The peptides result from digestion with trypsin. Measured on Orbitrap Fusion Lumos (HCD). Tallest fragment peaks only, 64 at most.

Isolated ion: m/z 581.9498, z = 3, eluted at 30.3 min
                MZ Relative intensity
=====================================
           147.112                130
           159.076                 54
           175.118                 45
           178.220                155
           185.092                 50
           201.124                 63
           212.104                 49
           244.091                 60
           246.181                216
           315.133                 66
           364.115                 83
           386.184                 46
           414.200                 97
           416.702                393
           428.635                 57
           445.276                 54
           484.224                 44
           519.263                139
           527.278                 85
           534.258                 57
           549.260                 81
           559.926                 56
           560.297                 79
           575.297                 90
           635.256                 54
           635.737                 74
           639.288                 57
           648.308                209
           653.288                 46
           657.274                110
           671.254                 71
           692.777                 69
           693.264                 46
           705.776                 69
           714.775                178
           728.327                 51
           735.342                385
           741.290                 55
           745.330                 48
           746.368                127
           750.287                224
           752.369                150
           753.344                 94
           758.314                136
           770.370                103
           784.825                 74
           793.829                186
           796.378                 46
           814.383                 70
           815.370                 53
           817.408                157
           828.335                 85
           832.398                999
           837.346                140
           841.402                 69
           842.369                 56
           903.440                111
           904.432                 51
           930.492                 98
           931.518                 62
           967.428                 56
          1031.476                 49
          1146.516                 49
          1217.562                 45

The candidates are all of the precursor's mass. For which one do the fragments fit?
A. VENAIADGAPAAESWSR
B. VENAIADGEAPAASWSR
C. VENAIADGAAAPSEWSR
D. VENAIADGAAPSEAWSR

Candidate D.

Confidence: confident, 99%
Identified fragments:
ion	m/z
y1	175.118
y4	519.263
y5	648.308
y6	735.342
y7	832.398
y7^2	416.702
y8	903.440
y10	1031.476
y11	1146.516
y12	1217.562
b4	414.200
b5	527.278
b8	770.370
b9	841.402
y7-18	814.383
y7-17	815.370
b8-18	752.369
b8-17	753.344
a2	201.124
int. PS	185.092
int. EN	244.091